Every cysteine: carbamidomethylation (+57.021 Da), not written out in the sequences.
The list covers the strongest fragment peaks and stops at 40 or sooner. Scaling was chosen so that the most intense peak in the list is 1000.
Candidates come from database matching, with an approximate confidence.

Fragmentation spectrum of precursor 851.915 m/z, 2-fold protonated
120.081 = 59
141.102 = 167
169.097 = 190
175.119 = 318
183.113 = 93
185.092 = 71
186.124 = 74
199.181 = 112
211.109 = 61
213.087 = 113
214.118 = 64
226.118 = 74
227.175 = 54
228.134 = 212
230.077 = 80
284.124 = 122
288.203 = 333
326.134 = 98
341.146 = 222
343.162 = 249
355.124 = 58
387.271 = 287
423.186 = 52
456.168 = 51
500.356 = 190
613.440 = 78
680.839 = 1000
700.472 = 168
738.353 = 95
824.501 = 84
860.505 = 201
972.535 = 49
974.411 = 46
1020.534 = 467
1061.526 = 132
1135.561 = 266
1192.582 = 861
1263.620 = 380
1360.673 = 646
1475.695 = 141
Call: LNDPAGDCCSLLVLR [confident, 99%]
PTMs: only the fixed ones
Calculated monoisotopic mass: 1701.8178 Da
Intensity explained: 91%
Backbone bonds with an ion: 13 of 14
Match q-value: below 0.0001
From protein: L-alanine:N-amidino-3-keto-scyllo-inosamine aminotransferase (FRAAL4640, Q0RGV4)
Location: 282-296
Taxon: Frankia alni
Precursor neutral mass: 1701.815 Da
Assigned peaks: 175.119 [y1]; 288.203 [y2]; 387.271 [y3]; 500.356 [y4]; 613.440 [y5]; 700.472 [y6]; 860.505 [y7]; 1020.534 [y8]; 1135.561 [y9]; 1192.582 [y10]; 1263.620 [y11]; 1360.673 [y12]; 680.839 [y12^2+]; 1475.695 [y13]; 738.353 [y13^2+]; 228.134 [b2]; 343.162 [b3]; 211.109 [b2-NH3]; 326.134 [b3-NH3]; 423.186 [b4-NH3]; 141.102 [int PA-CO]; 169.097 [int PA]; 185.092 [int DP-CO]; 199.181 [int LL-CO]; 213.087 [int DP]; 226.118 [int PAG]; 227.175 [int LL]; 230.077 [int ND]; 284.124 [int DPA]; 341.146 [int DPAG]

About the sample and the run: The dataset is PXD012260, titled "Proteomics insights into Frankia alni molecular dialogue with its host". Species sampled: Frankia alni ACN14a. Experimental condition: strain: ACN14a. Cleavage enzyme: trypsin. MS used: Q Exactive.